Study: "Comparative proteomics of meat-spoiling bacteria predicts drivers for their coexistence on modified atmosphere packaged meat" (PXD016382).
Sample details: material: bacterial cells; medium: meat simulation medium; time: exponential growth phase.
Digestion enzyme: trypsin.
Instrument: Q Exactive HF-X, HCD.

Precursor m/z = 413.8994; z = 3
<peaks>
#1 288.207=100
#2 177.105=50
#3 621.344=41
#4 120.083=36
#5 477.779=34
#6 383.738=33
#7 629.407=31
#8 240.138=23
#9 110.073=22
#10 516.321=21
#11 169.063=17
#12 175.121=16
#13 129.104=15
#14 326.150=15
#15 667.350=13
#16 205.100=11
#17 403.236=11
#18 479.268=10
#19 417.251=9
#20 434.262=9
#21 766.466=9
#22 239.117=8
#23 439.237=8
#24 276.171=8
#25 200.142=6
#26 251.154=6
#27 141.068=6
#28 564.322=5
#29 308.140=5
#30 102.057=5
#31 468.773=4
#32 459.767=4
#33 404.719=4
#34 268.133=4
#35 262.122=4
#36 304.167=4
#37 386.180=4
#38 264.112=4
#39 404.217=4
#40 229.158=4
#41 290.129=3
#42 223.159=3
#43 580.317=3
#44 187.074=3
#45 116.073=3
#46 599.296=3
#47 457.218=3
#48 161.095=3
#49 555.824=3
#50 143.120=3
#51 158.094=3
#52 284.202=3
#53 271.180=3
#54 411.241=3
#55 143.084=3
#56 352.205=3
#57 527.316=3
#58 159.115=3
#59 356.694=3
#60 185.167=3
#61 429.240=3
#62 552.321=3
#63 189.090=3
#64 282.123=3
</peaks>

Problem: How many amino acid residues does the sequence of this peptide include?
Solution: 11 residues long.

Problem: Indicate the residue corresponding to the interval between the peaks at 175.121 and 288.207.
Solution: A difference of 113.086 is observed; it matches leucine or isoleucine (L/I), residue mass 113.084.

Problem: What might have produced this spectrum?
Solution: EGVSTHLLDLR (prob. 99%)

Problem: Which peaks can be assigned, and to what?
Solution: 102.057: a1+, 110.073: immonium H, 158.094: y1-NH3+, 161.095: internal-ST-CO, 169.063: b2-H2O+, 175.121: y1+, 187.074: b2+, 189.090: internal-ST, 223.159: internal-HL-CO, 239.117: internal-TH, 251.154: internal-HL, 268.133: b3-H2O+, 271.180: y2-NH3+, 288.207: y2+, 308.140: internal-STH-H2O, 326.150: internal-STH, 352.205: internal-THL, 383.738: y6++, 403.236: y3+, 434.262: y7++, 439.237: internal-STHL, 468.773: y8-H2O++, 477.779: y8++, 479.268: internal-HLLD, 516.321: y4+, 527.316: y9++, 555.824: y10++, 629.407: y5+, 766.466: y6+

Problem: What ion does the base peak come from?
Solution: The ion at m/z 288.207 is y2+, corresponding to the last 2 residues (LR), charge 1+.

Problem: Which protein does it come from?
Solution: Alpha-ketoacid dehydrogenase subunit beta (CNY62_01965, A0A1D2K762, Brochothrix thermosphacta), residues 227 to 237.